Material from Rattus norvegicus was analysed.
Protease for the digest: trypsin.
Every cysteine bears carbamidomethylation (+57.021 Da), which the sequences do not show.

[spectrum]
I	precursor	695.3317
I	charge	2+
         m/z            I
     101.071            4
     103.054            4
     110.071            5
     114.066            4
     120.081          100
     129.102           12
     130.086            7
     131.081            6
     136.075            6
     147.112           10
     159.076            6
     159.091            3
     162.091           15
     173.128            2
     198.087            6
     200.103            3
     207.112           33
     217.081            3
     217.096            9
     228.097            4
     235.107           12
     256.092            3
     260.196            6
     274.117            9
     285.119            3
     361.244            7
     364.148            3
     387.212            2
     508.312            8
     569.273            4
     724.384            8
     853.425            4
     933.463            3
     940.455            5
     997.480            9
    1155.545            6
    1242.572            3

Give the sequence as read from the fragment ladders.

The neutral mass calculated from the precursor m/z 695.3317 and charge 2+ is 1388.649 Da.

y-ion ladder, read starting at the C-terminus, from H2O plus a proton (19.018):
y1 147.112: +128.094 = K
y2 260.196: +113.084 = L/I
y3 361.244: +101.048 = T
y4 508.312: +147.068 = F
y6 724.384: +216.072 = tentatively D + T, or E + S, order unknown
y7 853.425: +129.041 = E
y8 940.455: +87.030 = S
y9 997.480: +57.025 = G
y11 1155.545: +158.065 = tentatively A + S, or G + T, order unknown
y12 1242.572: +87.027 = S
Gap from the last y ion to MH+: 147.08 = F

The steps fix FS(158.065 Da)GSE(216.072 Da)FTLK, where a mass stands for residues that they leave open. Mass does not tell L from I, so L stands for either.

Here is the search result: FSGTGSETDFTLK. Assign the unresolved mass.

GT accounts for the 158.065 gap (calc. 158.069).
TD accounts for the 216.072 gap (calc. 216.075).
Its calculated mass is 1388.646 Da, and the precursor gives 1388.649.

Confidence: near certain
Peak assignments: imm F = 120.08 | y1-H2O = 129.10 | y1-NH3 = 130.09 | internal GT-CO = 131.08 | y1 = 147.11 | internal GT = 159.08 | a2 = 207.11 | internal SE = 217.08 | b2-H2O = 217.10 | b2 = 235.11 | y2 = 260.20 | b3-H2O = 274.12 | y3 = 361.24 | internal TDF = 364.15 | y4 = 508.31 | y11-H2O^2 = 569.27 | y6 = 724.38 | y7 = 853.43 | y8 = 940.46 | y9 = 997.48 | y11 = 1155.55 | y12 = 1242.57